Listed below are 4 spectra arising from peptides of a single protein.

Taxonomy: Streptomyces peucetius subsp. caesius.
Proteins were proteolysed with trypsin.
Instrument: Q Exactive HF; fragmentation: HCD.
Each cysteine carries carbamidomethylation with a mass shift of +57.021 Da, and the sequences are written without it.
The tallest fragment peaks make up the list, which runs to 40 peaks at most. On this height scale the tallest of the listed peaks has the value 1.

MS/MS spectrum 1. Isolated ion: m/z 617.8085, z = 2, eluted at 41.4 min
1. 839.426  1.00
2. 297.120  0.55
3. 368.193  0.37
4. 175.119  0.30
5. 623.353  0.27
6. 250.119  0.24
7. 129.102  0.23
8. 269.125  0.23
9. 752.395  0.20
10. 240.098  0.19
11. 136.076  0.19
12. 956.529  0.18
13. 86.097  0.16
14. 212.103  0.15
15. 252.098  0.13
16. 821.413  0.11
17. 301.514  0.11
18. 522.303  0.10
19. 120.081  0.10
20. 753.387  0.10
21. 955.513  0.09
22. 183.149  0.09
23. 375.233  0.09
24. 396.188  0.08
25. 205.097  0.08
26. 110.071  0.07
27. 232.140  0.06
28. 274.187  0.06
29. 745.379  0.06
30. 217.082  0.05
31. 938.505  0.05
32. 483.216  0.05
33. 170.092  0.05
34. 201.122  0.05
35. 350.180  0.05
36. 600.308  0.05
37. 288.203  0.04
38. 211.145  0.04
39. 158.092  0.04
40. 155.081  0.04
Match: [-17.0265]-QGAGVSETFTVR, probability 99%
Peak labels: 120.081 imm F; 158.092 y1-NH3; 175.119 y1; 201.122 internal TV; 212.103 a3; 217.082 internal SE; 240.098 b3; 269.125 a4; 274.187 y2; 297.120 b4; 368.193 a5; 375.233 y3; 396.188 b5; 483.216 b6; 522.303 y4; 623.353 y5; 752.395 y6; 821.413 y7-H2O; 839.426 y7

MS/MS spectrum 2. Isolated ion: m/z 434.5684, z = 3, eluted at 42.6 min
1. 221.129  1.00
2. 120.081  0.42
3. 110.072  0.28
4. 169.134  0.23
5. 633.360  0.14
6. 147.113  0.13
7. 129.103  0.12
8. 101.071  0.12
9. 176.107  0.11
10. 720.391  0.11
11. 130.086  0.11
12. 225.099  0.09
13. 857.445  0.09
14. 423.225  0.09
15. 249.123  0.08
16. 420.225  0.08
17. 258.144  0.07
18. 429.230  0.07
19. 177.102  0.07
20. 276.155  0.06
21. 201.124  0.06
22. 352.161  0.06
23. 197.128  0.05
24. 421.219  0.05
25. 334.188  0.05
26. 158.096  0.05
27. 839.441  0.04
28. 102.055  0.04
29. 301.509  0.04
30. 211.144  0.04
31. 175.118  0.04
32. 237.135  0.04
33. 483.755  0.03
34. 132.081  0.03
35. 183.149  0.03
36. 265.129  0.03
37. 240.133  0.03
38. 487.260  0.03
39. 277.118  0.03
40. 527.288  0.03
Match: TFPVHSPIFEK, probability 99%
Peak labels: 102.055 imm E; 110.072 imm H; 120.081 imm F; 129.103 y1-H2O; 130.086 y1-NH3; 147.113 y1; 169.134 internal PV-CO; 183.149 internal PI-CO; 197.128 internal PV; 211.144 internal PI; 221.129 a2; 225.099 internal HS; 237.135 internal VH; 249.123 b2; 258.144 y2-H2O; 276.155 y2; 277.118 internal FE; 334.188 internal PVH; 420.225 y7-H2O++; 421.219 internal PVHS; 423.225 y3; 429.230 y7++; 527.288 y9++; 633.360 y5; 720.391 y6; 839.441 y7-H2O; 857.445 y7

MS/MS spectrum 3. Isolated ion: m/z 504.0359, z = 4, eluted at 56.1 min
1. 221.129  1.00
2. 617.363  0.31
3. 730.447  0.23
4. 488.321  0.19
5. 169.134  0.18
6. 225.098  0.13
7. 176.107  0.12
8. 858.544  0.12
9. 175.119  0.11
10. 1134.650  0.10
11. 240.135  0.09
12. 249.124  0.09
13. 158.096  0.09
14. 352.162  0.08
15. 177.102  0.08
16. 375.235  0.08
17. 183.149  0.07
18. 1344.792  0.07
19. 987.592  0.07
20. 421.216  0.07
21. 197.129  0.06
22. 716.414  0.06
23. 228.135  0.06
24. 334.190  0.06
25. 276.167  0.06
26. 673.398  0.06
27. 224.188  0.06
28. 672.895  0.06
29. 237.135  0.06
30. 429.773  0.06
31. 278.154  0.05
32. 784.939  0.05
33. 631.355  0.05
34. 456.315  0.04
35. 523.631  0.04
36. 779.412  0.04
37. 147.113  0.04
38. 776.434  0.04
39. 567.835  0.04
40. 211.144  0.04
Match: TFPVHSPIFEKIELVTR, probability 99%
Peak labels: 169.134 internal PV-CO; 175.119 y1; 183.149 internal PI-CO; 197.129 internal PV; 211.144 internal PI; 221.129 a2; 225.098 internal HS; 237.135 internal VH; 249.124 b2; 276.167 y2; 334.190 internal PVH; 375.235 y3; 429.773 y7++; 488.321 y4; 523.631 y13+++; 567.835 y9++; 617.363 y5; 631.355 internal PVHSPI; 672.895 y11++; 673.398 y11++ 13C; 716.414 y12++; 730.447 y6; 776.434 y13-NH3++; 784.939 y13++; 858.544 y7; 987.592 y8; 1134.650 y9; 1344.792 y11

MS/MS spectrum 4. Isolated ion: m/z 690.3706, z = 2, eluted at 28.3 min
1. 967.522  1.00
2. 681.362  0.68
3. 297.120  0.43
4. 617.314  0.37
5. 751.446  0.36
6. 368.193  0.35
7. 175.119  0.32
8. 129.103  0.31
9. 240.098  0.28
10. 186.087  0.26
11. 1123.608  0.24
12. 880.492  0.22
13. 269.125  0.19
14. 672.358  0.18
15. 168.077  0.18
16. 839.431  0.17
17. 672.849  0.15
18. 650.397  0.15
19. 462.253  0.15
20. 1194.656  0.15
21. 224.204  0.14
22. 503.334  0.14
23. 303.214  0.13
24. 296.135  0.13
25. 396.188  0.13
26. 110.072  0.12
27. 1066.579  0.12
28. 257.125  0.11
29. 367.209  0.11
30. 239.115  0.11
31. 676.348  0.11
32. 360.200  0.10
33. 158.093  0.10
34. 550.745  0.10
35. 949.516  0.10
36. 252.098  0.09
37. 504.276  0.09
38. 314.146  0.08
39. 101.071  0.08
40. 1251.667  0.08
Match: QGAGVSETFTVRK, probability 99%
Peak labels: 101.071 a1; 129.103 y1-H2O; 158.093 a2; 168.077 b2-H2O; 186.087 b2; 239.115 b3-H2O; 240.098 b3-NH3; 257.125 b3; 296.135 b4-H2O; 297.120 b4-NH3; 303.214 y2; 314.146 b4; 396.188 b5-NH3; 503.334 y4; 617.314 b12++; 650.397 y5; 681.362 p-H2O++; 751.446 y6; 880.492 y7; 949.516 y8-H2O; 967.522 y8; 1066.579 y9; 1123.608 y10; 1194.656 y11; 1251.667 y12

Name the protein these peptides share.
Large ribosomal subunit protein bL19 (rplS, A0ABY6ICF9).

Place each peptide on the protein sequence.
QGAGVSETFTVR (51-62), QGAGVSETFTVRK (51-63), TFPVHSPIFEK (73-83), TFPVHSPIFEKIELVTR (73-89).

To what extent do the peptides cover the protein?
Coverage by residue: 30 of 116 (26%).